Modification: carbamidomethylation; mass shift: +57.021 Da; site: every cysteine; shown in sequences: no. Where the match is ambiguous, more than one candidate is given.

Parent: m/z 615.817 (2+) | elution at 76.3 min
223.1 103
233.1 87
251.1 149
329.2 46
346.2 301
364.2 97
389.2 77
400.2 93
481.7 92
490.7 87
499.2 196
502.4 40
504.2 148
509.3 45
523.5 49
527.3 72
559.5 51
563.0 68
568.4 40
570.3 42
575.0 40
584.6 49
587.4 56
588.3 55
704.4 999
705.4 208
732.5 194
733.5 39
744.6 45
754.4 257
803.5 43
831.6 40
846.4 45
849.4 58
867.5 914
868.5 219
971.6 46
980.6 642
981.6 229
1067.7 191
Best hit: YSLYSIDLEK, 99%
Formula: C57H87N11O19 | Calculated monoisotopic mass: 1229.6180 Da | Matched intensity: 76% | Observed mass: 1229.619 Da | Stretches of unproven order: S5-I6, L8-K10
Labelled peaks: a2 = 223.1 | b2-H2O = 233.1 | b2 = 251.1 | b3-H2O = 346.2 | b3 = 364.2 | y3 = 389.2 | y8^2 = 490.7 | a4 = 499.2 | y4 = 504.2 | b4-H2O = 509.3 | b4 = 527.3 | y6 = 704.4 | y6 iso1 = 705.4 | y7 = 867.5 | y7 iso1 = 868.5 | y8 = 980.6 | y8 iso1 = 981.6 | y9 = 1067.7

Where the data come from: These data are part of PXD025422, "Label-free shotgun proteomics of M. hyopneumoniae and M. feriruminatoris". The study covers Mesomycoplasma hyopneumoniae 232 and Mycoplasma feriruminatoris. Whole-proteome label-free shotgun comparison of a slow-growing mycoplasma (M. hyopneumoniae) and a fast-growing one (M. feriruminatoris) to study proteome features linked to growth rate. Cells of each species were grown in their own medium, lysed with urea or SDS buffer, with two biological replicates per condition and species. The sample: strain: 232; material: cells; medium: Hayflick medium without glucose with 0.5% sodium pyruvate; time: 48 h growth. The protease used was trypsin. Fragmentation was carried out by CID, with LTQ Orbitrap Velos as the instrument. The fragment scans are low resolution (about ±0.5 m/z).